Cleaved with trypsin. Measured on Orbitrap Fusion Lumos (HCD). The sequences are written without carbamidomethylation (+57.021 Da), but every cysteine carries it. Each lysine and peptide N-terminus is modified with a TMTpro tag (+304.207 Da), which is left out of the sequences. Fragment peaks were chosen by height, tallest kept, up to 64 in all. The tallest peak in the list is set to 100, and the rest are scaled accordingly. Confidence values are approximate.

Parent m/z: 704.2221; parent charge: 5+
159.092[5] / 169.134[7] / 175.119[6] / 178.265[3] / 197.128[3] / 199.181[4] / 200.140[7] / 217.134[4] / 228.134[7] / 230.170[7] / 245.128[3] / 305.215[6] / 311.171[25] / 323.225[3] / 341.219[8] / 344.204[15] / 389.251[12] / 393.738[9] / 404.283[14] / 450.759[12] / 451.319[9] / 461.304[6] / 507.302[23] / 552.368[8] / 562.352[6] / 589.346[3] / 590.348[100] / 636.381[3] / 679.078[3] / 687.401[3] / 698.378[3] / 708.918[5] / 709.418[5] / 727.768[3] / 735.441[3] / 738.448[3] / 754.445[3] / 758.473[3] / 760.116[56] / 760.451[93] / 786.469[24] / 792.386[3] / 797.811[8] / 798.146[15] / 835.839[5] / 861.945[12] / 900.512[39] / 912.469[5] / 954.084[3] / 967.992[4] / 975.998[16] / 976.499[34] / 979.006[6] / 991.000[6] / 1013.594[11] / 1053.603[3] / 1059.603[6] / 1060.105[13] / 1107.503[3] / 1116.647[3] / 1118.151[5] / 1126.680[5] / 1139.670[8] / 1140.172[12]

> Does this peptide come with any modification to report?
No, there is none to report.

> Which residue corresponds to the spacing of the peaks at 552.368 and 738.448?
The interval measures 186.080 and matches tryptophan (W), residue mass 186.079.

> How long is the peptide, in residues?
It contains 23 residues.

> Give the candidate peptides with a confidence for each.
VGEPVNLLIPFQGKPRPQVTWTK
Posterior probability: 0.99

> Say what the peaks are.
451.319: y1, 552.368: y2, 738.448: y3, 708.918: y9++, 727.768: y13+++, 1139.670: y14++, 760.116: y14+++, 797.811: y15+++, 404.283: b1, 461.304: b2, 590.348: b3, 687.401: b4, 786.469: b5, 900.512: b6, 1013.594: b7, 1126.680: b8, 562.352: a3, 758.473: a5, 169.134: int(PV-CO), 197.128: int(PV), 200.140: int(NL-CO), 217.134: int(PF-CO), 228.134: int(NL), 245.128: int(PF), 311.171: int(PVN), 341.219: int(NLL), 159.092: imm W, 305.215: tag ion, 709.418: y9++ M+1, 760.451: y14+++ M+1, 798.146: y15+++ M+1, 1140.172: y14++ M+1
Another precursor seems to contribute: IMSVIREWGSGSDTLR (3+), giving 175.119: y1, 389.251: y3, 735.441: b4, 792.386: y8, 1107.503: y10